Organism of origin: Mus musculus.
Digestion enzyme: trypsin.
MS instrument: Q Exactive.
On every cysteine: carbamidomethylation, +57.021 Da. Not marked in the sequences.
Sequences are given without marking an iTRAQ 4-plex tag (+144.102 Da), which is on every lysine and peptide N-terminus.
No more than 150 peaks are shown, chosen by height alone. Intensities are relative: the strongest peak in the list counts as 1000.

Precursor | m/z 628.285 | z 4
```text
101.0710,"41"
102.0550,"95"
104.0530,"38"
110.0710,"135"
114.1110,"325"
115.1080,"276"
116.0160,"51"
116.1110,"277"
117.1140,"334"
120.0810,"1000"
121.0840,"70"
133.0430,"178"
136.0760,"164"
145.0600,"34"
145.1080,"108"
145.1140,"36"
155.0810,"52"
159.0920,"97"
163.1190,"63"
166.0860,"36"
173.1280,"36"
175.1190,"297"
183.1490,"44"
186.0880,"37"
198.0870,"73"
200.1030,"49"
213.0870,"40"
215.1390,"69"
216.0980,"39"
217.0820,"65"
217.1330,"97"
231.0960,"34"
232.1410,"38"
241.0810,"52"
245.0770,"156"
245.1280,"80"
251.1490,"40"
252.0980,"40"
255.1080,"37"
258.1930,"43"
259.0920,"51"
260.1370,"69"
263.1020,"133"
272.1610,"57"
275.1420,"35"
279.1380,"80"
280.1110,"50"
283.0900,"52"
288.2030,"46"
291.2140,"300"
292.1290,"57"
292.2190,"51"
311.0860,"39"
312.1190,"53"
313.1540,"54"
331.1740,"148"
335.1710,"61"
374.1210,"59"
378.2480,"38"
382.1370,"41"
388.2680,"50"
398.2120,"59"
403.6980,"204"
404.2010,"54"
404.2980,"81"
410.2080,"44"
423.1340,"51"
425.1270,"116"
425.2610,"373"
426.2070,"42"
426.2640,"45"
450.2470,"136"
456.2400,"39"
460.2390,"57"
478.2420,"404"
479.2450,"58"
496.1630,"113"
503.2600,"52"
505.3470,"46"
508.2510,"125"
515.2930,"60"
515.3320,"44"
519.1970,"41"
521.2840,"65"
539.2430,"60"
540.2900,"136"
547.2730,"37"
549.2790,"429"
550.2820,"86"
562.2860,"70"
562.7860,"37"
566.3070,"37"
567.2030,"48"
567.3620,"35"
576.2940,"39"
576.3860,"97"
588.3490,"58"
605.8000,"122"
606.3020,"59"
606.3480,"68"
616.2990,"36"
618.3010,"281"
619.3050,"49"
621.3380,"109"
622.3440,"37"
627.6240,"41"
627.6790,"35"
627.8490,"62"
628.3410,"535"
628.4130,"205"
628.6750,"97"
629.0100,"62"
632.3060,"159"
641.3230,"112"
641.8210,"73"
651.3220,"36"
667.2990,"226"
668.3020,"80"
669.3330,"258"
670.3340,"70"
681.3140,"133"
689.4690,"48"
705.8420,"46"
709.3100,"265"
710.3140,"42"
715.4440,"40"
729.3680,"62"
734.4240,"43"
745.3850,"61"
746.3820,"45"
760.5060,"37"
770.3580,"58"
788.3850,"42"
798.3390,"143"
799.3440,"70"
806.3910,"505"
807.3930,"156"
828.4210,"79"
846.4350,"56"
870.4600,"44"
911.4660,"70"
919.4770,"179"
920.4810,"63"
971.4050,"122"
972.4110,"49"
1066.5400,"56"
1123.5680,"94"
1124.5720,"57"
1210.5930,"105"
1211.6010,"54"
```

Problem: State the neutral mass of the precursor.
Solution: 2509.111 Da, from (m/z − 1.00728) × 4.

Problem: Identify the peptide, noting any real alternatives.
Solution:
  N[Deamidated]AFACFDEEASGFIHEDHLR (firm, 99%)

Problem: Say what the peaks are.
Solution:
- y1 +R, 175.1190
- y2 +L, 288.2030
- y3 +H, 425.2610
- y4 +D, 540.2900
- y5 +E, 669.3330
- y5(2+), 335.1710
- y6 +H, 806.3910
- y6(2+), 403.6980
- y7 +I, 919.4770
- y7(2+), 460.2390
- y8 +F, 1066.5400
- y9 +G, 1123.5680
- y9(2+), 562.2860
- y10 +S, 1210.5930
- y10(2+), 605.8000
- y11(2+) +A, 641.3230
- y12(2+) +E, 705.8420
- y13(2+) +E, 770.3580
- b1 +N[Deamidated], 260.1370
- b2 +A, 331.1740
- b3 +F, 478.2420
- b4 +A, 549.2790
- b5 +C, 709.3100
- b7 +FD, 971.4050
- y5-18, 651.3220
- y6-18, 788.3850
- y11-18(2+), 632.3060
- a1, 232.1410
- a3, 450.2470
- a4, 521.2840
- a5, 681.3140
- internal SG, 145.0600
- internal ASG-18, 198.0870
- internal ASG, 216.0980
- internal DE-28, 217.0820
- internal EE-28, 231.0960
- internal EE-18, 241.0810
- internal DE, 245.0770
- internal IH, 251.1490
- internal EE, 259.0920
- internal FD, 263.1020
- internal SGF, 292.1290
- internal DEE, 374.1210
- internal HED, 382.1370
- internal CFD, 423.1340
- internal HEDH, 519.1970
- imm(E), 102.0550
- imm(H), 110.0710
- imm(F), 120.0810
- imm(C(cam)), 133.0430
- whole tag, 145.1080
- tag reporter, 114.1110
- tag reporter, 115.1080
- tag reporter, 116.1110
- tag reporter, 117.1140
- imm(F) iso1, 121.0840
- y6(2+) iso1, 404.2010
- y3 iso1, 426.2640
- b3 iso1, 479.2450
- b4 iso1, 550.2820
- y9(2+) iso1, 562.7860
- y10(2+) iso1, 606.3020
- y11(2+) iso1, 641.8210
- y5 iso1, 670.3340
- b5 iso1, 710.3140
- y6 iso1, 807.3930
- y7 iso1, 920.4810
- b7 iso1, 972.4110
- y9 iso1, 1124.5720
- y10 iso1, 1211.6010

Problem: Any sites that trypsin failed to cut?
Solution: Zero missed sites.

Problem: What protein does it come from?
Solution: Myosin regulatory light polypeptide 9 (Myl9, Q9CQ19), residues 105 to 124.

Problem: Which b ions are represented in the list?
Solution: b1, b2, b3, b4, b5 and b7.